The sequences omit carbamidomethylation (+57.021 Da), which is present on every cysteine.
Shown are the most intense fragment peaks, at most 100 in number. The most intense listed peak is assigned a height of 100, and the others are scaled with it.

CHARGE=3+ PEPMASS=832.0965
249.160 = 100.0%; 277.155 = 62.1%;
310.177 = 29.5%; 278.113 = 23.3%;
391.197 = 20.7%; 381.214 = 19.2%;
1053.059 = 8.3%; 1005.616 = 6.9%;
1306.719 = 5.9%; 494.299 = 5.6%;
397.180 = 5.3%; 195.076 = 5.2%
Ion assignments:
ion	m/z
y2 +YK	310.177
y3 +A	381.214
y4 +L	494.299
y8	1005.616
b2 +IY	277.155
b3 +N	391.197
a2	249.160
internal YN	278.113
Candidate peptides:
* IYNPNGQHYTSVDRELLLAYK (highly likely, 90%)
Theoretical neutral mass: 2493.2652 Da; Mass error: +1.0 ppm; Backbone bonds with an ion: 6 of 20; Order not fixed by the main ion series: I1-Y2, P4-D13, R14-L17, Y20-K21

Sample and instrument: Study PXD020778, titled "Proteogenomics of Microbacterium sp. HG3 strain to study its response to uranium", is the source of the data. Organism of origin: Microbacterium sp. Recorded for this sample: strain: HG3. Digestion enzyme: trypsin. Measurements were performed with Q Exactive HF as the instrument.